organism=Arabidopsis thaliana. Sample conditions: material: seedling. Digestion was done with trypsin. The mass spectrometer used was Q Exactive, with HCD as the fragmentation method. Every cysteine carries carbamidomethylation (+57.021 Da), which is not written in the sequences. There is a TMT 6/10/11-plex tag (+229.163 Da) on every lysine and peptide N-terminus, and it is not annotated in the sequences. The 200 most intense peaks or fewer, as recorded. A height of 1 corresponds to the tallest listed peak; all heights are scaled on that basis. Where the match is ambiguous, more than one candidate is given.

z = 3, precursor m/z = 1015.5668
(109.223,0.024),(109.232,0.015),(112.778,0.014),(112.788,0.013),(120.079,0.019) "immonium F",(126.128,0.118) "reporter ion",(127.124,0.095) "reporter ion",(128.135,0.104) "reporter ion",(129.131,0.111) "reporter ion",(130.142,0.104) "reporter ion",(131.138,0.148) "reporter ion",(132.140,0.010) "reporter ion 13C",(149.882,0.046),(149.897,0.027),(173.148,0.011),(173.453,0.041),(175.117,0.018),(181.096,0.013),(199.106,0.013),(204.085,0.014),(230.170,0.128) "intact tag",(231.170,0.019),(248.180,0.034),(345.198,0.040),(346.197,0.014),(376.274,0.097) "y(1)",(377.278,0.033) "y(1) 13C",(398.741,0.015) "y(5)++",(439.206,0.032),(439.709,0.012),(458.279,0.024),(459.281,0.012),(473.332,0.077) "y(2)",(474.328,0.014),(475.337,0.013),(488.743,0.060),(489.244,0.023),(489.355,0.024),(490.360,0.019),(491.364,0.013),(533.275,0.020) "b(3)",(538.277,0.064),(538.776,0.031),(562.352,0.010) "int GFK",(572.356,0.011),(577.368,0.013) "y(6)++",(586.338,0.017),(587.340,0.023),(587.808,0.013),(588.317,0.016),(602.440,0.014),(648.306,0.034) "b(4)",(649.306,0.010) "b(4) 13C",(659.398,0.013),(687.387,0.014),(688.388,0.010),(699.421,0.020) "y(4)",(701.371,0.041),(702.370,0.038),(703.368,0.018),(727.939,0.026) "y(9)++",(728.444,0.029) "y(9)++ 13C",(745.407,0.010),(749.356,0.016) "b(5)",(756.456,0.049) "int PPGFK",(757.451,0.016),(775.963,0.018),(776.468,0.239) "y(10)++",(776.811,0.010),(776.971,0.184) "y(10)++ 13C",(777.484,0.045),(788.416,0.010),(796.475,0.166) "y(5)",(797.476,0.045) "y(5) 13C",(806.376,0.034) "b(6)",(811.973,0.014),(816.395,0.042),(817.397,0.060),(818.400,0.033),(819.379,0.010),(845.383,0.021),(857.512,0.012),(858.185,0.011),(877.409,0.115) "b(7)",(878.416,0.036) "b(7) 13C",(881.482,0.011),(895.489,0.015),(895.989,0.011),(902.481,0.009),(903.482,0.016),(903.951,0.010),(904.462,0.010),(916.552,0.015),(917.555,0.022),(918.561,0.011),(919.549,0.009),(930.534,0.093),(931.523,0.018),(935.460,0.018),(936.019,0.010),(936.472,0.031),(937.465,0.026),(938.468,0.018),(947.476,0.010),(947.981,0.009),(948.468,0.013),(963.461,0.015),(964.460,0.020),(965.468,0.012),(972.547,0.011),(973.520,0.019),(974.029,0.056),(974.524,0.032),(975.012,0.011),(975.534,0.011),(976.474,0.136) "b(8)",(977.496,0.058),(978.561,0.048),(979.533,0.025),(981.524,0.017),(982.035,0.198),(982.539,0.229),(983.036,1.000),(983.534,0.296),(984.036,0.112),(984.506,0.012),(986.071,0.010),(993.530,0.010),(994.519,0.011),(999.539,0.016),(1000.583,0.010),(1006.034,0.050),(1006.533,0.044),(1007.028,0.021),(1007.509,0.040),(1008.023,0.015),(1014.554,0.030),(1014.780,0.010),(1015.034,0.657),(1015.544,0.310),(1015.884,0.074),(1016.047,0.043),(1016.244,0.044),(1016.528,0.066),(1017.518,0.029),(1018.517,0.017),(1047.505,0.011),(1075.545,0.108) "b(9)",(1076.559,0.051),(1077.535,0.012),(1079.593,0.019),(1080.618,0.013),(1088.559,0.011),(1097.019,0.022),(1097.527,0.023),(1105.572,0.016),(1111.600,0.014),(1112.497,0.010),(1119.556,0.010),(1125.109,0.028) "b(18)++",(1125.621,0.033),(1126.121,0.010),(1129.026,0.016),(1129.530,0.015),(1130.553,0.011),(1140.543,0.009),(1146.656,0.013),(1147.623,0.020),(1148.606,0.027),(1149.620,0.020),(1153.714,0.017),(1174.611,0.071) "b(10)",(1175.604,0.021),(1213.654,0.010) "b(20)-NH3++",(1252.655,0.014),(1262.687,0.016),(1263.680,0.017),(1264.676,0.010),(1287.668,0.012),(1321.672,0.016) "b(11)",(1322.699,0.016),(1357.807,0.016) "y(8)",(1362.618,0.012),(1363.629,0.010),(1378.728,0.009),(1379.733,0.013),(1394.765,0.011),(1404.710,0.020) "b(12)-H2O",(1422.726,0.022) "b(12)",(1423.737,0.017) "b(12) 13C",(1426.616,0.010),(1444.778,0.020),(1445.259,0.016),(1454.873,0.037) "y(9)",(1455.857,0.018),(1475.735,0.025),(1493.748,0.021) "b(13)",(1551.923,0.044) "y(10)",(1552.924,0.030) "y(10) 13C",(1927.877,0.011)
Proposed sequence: TSDDTGAVVVFTAPPGFKPPEPK
Est. probability: 0.99
Could also be: none close
Monoisotopic mass: 3043.6839 Da
Error: -1.7 ppm
Intensity explained: 31%
Measured neutral mass: 3043.679 Da
Order not shown by the fragments: T1-D3, G16-F17, P20-E21